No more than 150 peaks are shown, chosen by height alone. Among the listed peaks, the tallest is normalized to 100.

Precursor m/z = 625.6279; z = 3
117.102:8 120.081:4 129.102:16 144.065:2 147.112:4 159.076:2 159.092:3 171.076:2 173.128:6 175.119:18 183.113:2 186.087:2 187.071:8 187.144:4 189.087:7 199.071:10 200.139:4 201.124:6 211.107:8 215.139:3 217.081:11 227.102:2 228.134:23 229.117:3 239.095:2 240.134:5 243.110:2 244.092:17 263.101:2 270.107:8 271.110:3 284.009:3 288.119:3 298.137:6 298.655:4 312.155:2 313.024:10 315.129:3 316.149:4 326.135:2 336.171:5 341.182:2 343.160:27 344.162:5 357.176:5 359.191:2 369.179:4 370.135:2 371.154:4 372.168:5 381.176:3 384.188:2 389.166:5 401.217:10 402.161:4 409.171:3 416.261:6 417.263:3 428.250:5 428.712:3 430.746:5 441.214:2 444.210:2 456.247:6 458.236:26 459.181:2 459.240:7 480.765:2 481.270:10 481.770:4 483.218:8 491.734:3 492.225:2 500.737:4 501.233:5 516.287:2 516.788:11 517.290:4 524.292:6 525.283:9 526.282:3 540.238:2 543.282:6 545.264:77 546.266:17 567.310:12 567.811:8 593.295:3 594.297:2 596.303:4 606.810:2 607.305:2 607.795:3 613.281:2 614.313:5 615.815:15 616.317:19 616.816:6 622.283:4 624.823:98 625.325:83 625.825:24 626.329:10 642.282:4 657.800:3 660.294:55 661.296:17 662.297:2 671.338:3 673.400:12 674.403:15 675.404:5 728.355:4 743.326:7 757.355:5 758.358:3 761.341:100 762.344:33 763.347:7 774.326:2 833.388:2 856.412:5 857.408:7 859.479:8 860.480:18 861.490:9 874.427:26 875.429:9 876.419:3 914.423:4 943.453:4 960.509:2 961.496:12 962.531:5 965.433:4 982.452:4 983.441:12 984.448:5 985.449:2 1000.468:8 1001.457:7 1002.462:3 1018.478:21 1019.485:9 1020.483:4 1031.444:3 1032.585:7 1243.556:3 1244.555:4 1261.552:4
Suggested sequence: VQDLSAGGQ[Deamidated]GSLTDSGPER
Probability: 98%
PTMs: deamidation on Q9
Elemental formula: C75H123N23O33
Monoisotopic mass: 1873.8654 Da
Backbone bonds with an ion: 16 of 18
Protein: Alpha-taxilin (TXLNA, P40222)
Location: 485-503
Protein's organism: Homo sapiens
Residues whose order the peaks leave open: V1-Q2, P17-E18
Ion assignments:
| m/z | ion |
|---|---|
| 159.076 | int. SA |
| 173.128 | int. LS-CO |
| 175.119 | y1+ |
| 183.113 | int. LS-H2O |
| 186.087 | int. AGG |
| 187.071 | int. GQ[Deamidated] |
| 187.144 | int. LT-CO |
| 189.087 | int. TD-CO |
| 199.071 | int. TD-H2O |
| 200.139 | a2+ |
| 201.124 | int. LS |
| 211.107 | b2-NH3+ |
| 215.139 | int. LT |
| 217.081 | int. TD |
| 227.102 | int. PE |
| 228.134 | b2+ |
| 229.117 | int. DL |
| 244.092 | int. QD |
| 298.137 | int. DLS-H2O |
| 315.129 | int. AGGQ[Deamidated] |
| 316.149 | int. DLS |
| 326.135 | b3-NH3+ |
| 343.160 | b3+ |
| 344.162 | b3+ isotope |
| 357.176 | int. QDL |
| 359.191 | int. GSLT |
| 371.154 | int. SGPE |
| 372.168 | y7-H2O++ |
| 381.176 | y7++ |
| 384.188 | y3-NH3+ |
| 401.217 | y3+ |
| 428.250 | a4+ |
| 428.712 | y8-H2O++ |
| 441.214 | y4-NH3+ |
| 444.210 | int. QDLS |
| 456.247 | b4+ |
| 458.236 | y4+ |
| 459.240 | y4+ isotope |
| 500.737 | y10-H2O++ |
| 501.233 | y10-NH3++ |
| 543.282 | b5+ |
| 545.264 | y5+ |
| 546.266 | y5+ isotope |
| 596.303 | b6-H2O+ |
| 614.313 | b6+ |
| 622.283 | y13-H2O++ |
| 642.282 | y6-H2O+ |
| 657.800 | y14-H2O++ |
| 660.294 | y6+ |
| 661.296 | y6+ isotope |
| 662.297 | y6+ 2nd isotope |
| 671.338 | b7+ |
| 728.355 | b8+ |
| 743.326 | y7-H2O+ |
| 761.341 | y7+ |
| 762.344 | y7+ isotope |
| 763.347 | y7+ 2nd isotope |
| 856.412 | y8-H2O+ |
| 857.408 | b9+ |
| 874.427 | y8+ |
| 875.429 | y8+ isotope |
| 914.423 | b10+ |
| 943.453 | y9-H2O+ |
| 983.441 | b11-H2O+ |
| 984.448 | b11-H2O+ isotope |
| 985.449 | b11-H2O+ 2nd isotope |
| 1000.468 | y10-H2O+ |
| 1001.457 | b11+ |
| 1002.462 | b11+ isotope |
| 1018.478 | y10+ |
| 1019.485 | y10+ isotope |
| 1020.483 | y10+ 2nd isotope |
| 1243.556 | y13-H2O+ |
| 1244.555 | y13-NH3+ |
| 1261.552 | y13+ |

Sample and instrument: Sample origin: Homo sapiens. Proteins were digested with trypsin. Ion dissociation was performed by HCD.